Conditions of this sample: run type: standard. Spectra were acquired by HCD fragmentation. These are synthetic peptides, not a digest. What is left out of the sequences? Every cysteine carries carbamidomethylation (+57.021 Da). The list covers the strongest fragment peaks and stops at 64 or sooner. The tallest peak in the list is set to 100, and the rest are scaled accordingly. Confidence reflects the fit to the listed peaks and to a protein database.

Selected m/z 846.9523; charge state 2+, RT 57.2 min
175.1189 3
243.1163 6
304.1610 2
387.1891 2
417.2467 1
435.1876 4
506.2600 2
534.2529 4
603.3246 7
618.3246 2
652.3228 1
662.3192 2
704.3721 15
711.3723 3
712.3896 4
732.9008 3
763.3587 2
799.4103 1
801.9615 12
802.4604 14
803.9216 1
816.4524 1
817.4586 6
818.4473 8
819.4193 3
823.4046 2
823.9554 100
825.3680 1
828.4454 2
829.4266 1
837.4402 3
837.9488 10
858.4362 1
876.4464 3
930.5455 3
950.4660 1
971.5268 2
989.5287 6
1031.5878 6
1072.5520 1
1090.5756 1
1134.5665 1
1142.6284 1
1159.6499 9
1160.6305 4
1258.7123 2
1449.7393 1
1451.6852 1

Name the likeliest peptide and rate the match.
{"FSEAVQTLLTWIER": 0.99}

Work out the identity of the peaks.
y5+ = 704.3721; precursor-H2O++ = 837.9488; y9+ = 1159.6499; y4+ = 603.3246; y6+ = 817.4586; b9+ = 989.5287; y8+ = 1031.5878; b5+ = 534.2529; b4+ = 435.1876; y7+ = 930.5455; b8+ = 876.4464; y1+ = 175.1189; b6+ = 662.3192; b7+ = 763.3587; y10+ = 1258.7123; b9-H2O+ = 971.5268; y2+ = 304.1610; a5+ = 506.2600; int(SEAV) = 387.1891; y3+ = 417.2467; b8-H2O+ = 858.4362; b10+ = 1090.5756; y9-NH3+ = 1142.6284